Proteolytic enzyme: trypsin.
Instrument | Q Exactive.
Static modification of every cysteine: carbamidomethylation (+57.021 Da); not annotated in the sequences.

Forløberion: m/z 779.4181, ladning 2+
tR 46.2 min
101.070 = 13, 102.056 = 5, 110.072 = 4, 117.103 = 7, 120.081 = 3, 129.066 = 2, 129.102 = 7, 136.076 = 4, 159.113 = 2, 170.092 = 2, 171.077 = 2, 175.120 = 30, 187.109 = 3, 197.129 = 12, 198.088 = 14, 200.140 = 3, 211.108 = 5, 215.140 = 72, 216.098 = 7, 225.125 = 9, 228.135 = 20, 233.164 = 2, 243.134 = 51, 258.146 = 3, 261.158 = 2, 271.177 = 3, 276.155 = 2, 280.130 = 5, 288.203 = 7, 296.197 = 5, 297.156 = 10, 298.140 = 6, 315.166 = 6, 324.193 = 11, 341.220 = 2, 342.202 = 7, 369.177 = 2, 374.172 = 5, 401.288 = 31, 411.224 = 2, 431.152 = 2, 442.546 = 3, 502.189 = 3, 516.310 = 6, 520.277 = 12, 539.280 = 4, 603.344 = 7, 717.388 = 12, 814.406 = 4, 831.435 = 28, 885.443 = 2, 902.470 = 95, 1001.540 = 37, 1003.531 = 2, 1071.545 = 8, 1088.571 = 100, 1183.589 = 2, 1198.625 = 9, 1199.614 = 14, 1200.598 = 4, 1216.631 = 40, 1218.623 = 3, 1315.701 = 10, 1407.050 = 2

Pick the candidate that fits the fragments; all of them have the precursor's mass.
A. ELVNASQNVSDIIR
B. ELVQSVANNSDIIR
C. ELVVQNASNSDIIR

(B)
Count the b and y ions that match: 9 for A, 14 for B and 10 for C.

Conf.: confident, 99%
Peak identities:
1088.57: y10+
902.47: y8+
215.14: a2+
243.13: b2+
1216.63: y11+
1001.54: y9+
401.29: y3+
175.12: y1+
831.44: y7+
228.14: VQ internal
1199.61: y11-NH3+
198.09: QS-H2O internal
101.07: Q immonium
717.39: y6+
324.19: b3-H2O+
297.16: VQS-H2O internal
1315.70: y12+
1198.63: y11-H2O+
225.13: b2-H2O+
1071.55: y10-NH3+
603.34: y5+
288.20: y2+
342.20: b3+
216.10: QS internal
315.17: VQS internal
516.31: y4+
102.06: a1+
814.41: y7-NH3+
539.28: b5-H2O+
187.11: SV internal
271.18: y2-NH3+
200.14: VQ-CO internal
258.15: SVA internal
885.44: y8-NH3+
159.11: SV-CO internal
431.15: NNSD internal
341.22: LVQ internal